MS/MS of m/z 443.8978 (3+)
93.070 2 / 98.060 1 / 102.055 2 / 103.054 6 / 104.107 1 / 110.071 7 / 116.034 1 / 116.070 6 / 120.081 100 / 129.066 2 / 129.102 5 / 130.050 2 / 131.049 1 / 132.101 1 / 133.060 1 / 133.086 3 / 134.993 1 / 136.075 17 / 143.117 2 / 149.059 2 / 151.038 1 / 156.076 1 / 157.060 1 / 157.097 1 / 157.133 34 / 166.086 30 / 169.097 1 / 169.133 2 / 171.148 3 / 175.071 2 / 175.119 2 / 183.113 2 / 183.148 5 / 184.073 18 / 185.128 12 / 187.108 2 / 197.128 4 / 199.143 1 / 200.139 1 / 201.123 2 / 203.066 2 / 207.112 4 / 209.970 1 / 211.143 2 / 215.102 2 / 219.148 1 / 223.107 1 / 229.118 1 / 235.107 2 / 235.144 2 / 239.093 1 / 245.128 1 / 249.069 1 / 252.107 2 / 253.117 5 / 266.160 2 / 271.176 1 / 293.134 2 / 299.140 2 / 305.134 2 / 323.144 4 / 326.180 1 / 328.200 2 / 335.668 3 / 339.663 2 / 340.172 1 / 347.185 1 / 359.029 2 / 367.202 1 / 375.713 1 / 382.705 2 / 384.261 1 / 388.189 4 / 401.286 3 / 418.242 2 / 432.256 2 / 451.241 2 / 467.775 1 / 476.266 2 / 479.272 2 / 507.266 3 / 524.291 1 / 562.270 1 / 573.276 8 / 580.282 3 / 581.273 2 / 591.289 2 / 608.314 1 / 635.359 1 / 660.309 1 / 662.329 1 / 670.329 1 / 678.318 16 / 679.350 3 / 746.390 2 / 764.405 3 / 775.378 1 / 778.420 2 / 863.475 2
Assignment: ALANHKEVVDSF
Confidence in the match: 99%
Elemental formula: C59H92N16O19 | Mass error: -0.7 ppm | Share of listed intensity explained: 58% | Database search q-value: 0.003 | Order not shown by the fragments: A1-L2, A3-H5, V9-D10
Explained peaks: y1 at 166.09, y2 at 253.12, y10 2+ at 573.28, b2 at 185.13, b5 at 507.27, b6 at 635.36, b7 at 764.41, b7 2+ at 382.71, b8 at 863.48, y2-H2O at 235.11, b5-H2O 2+ at 245.13, b7-H2O at 746.39, a2 at 157.13, a5 at 479.27, int. VV-CO at 171.15, int. DS-CO at 175.07, int. VD-CO at 187.11, int. VV at 199.14, int. EV-CO at 201.12, int. DS at 203.07, int. VD at 215.10, int. EV at 229.12, int. NH at 252.11, int. HK at 266.16, int. ANH at 323.14, int. ANHK at 451.24, Imm-E at 102.06, Imm-H at 110.07, Imm-F at 120.08

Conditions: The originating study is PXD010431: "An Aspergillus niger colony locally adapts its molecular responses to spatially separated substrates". The sample under study is from Aspergillus niger. Conditions of this sample: extract: tryptic peptides. Digestion of the proteins employed trypsin. The instrument in this experiment was Q Exactive.